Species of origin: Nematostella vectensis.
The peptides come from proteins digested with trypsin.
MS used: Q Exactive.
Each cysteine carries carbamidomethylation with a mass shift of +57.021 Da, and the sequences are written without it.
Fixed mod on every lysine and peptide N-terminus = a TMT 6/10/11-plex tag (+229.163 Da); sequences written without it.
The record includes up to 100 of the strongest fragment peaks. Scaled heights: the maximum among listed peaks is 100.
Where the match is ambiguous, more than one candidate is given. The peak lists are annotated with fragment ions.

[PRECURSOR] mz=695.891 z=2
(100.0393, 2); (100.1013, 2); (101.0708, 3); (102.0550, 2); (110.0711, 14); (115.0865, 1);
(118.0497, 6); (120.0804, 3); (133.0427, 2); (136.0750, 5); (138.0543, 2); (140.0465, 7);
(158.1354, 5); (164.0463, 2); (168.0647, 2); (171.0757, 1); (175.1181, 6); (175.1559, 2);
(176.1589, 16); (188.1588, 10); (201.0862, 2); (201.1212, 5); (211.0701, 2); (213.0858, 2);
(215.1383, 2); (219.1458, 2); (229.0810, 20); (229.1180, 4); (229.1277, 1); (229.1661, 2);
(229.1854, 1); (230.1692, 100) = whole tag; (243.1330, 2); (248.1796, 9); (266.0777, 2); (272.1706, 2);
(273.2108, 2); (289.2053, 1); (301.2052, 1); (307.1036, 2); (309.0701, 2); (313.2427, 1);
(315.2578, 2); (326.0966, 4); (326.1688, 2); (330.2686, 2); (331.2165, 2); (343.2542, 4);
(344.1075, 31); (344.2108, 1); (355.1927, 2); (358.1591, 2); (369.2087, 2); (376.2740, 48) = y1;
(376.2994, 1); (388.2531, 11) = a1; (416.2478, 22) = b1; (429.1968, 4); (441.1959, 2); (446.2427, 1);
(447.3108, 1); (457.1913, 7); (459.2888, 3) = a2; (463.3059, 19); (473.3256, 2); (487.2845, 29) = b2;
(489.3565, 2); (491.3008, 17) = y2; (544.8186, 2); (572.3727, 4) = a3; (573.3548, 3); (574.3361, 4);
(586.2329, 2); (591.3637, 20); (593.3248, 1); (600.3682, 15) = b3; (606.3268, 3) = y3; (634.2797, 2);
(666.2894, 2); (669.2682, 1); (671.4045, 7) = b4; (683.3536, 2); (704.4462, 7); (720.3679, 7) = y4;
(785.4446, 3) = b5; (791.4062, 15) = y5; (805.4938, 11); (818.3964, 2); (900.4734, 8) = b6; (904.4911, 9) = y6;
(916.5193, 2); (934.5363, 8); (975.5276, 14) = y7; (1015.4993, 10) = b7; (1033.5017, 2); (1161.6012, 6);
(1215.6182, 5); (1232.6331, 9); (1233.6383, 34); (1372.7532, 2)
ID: WAIANDDK (confident)
Modifications: only the fixed ones; Cleavages seen: 7 of 7; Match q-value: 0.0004; Order not fixed by the main ion series: none